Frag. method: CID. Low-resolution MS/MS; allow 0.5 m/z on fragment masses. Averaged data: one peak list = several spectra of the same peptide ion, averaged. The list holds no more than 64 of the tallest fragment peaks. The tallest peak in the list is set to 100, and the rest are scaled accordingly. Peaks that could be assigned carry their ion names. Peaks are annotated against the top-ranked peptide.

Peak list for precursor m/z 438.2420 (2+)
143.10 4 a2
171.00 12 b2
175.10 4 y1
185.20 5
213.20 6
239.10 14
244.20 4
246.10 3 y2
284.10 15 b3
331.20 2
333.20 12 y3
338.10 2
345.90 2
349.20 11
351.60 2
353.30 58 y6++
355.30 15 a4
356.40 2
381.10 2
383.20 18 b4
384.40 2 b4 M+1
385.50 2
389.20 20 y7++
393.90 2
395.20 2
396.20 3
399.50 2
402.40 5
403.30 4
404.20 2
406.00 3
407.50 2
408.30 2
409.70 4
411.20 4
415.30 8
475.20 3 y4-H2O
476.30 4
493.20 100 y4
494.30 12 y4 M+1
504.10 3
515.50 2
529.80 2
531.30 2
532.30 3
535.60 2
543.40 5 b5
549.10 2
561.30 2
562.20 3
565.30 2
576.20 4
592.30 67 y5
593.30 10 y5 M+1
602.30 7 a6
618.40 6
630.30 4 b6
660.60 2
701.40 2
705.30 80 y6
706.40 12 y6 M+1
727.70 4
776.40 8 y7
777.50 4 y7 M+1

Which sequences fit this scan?
- VALVC(cam)SAR (0.99)

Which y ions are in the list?
y1, y2, y3, y4, y5, y6 and y7.

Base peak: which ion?
m/z: 493.20 | Ion: y4 | Description: the last 4 residues (CSAR), charge 1+